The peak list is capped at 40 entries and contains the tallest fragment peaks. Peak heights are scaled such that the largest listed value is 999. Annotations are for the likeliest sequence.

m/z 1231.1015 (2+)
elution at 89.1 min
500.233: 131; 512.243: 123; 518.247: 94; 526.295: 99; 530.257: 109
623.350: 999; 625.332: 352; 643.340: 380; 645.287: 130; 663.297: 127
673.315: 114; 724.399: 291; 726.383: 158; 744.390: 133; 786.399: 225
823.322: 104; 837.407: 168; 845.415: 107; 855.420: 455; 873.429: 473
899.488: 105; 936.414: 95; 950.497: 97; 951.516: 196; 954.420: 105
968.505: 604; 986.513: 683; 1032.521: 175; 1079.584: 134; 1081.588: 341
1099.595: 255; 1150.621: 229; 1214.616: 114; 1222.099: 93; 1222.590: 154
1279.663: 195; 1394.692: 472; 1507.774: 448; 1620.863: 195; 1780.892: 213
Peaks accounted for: y5 = 623.350; y12 = 1394.692; y13 = 1507.774; y6 = 724.399; y10 = 1150.621; y15 = 1780.892; y11 = 1279.663; y14 = 1620.863; prec-NH3 2+ = 1222.590; y9 = 1079.584; b5-H2O = 500.233; b6-H2O = 663.297; b8 = 954.420; b7-H2O = 823.322; y4 = 526.295; b8-H2O = 936.414; b5 = 518.247; prec-H2O 2+ = 1222.099
Candidate peptides:
* SLSETYC(+57.02)IIDEAQNLTPHEIK (confidence 0.99)
Theoretical neutral mass: 2460.1843 Da | Bonds covered: 11 of 20 | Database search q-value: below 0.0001 | Stretches of unproven order: S1-T5, Q13-L15, H18-K21

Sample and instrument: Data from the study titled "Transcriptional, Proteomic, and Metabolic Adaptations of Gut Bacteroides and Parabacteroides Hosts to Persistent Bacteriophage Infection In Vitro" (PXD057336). The protease used was trypsin. These are HCD spectra acquired on Orbitrap Exploris 480.